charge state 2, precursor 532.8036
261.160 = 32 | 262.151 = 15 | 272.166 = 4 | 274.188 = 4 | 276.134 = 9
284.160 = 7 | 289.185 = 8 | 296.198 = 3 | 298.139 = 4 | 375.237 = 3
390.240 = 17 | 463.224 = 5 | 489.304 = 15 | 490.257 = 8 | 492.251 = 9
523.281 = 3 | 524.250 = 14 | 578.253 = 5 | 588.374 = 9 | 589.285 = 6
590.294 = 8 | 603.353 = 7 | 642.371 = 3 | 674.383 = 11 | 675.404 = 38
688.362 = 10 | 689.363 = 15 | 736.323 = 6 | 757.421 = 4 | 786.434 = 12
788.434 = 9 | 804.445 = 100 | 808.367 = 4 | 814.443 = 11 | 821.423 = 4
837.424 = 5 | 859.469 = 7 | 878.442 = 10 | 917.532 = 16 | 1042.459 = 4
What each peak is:
* 289.185 = y3 +AAK
* 390.240 = y4 +T
* 489.304 = y5 +V
* 588.374 = y6 +V
* 675.404 = y7 +S
* 804.445 = y8 +E
* 917.532 = y9 +L
* 261.160 = b2 +FL
* 786.434 = y8-H2O
Best match: FLESVVTAAK (99%)
Mods: none
Formula: C49H81N11O15
Precursor error: +1.2 ppm
Intensity explained: 53%
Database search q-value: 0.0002
Order not fixed by the main ion series: A8-K10

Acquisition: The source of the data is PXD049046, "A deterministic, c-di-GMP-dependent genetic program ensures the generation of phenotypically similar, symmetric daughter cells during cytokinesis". The sample derives from Myxococcus xanthus. enzyme=trypsin. Measured on Orbitrap Exploris 480 (HCD).